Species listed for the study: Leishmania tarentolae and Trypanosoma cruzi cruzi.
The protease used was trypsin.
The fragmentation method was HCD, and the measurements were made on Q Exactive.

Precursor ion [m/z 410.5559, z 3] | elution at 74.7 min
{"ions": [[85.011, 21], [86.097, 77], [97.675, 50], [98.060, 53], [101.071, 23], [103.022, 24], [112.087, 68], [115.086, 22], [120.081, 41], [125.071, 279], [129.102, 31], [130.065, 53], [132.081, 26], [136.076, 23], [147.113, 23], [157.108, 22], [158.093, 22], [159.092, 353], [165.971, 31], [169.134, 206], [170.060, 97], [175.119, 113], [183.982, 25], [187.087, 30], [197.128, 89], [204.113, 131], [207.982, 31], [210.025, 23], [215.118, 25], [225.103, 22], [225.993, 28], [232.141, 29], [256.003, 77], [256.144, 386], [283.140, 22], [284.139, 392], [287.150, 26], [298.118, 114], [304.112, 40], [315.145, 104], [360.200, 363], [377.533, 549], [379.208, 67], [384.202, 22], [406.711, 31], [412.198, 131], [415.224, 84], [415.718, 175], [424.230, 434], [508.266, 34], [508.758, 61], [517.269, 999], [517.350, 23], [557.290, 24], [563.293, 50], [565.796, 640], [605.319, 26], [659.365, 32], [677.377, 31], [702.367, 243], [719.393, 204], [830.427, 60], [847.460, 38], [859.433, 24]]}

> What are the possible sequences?
VPWQPSRFGR, 99%

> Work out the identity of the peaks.
101.07 (imm Q) | 112.09 (imm R-NH3) | 120.08 (imm F) | 157.11 (y1-H2O) | 158.09 (y1-NH3) | 159.09 (imm W) | 169.13 (a2) | 175.12 (y1) | 197.13 (b2) | 232.14 (y2) | 256.14 (int(PW-CO)) | 284.14 (int(PW)) | 287.15 (int(WQ-CO)) | 315.15 (int(WQ)) | 360.20 (y6++) | 377.53 (y9+++) | 379.21 (y3) | 412.20 (int(PWQ)) | 415.22 (y7-H2O++) | 415.72 (y7-NH3++) | 424.23 (y7++) | 508.27 (y8-H2O++) | 508.76 (y8-NH3++) | 517.27 (y8++) | 565.80 (y9++) | 605.32 (y5-NH3) | 702.37 (y6-NH3) | 719.39 (y6) | 830.43 (y7-NH3) | 847.46 (y7)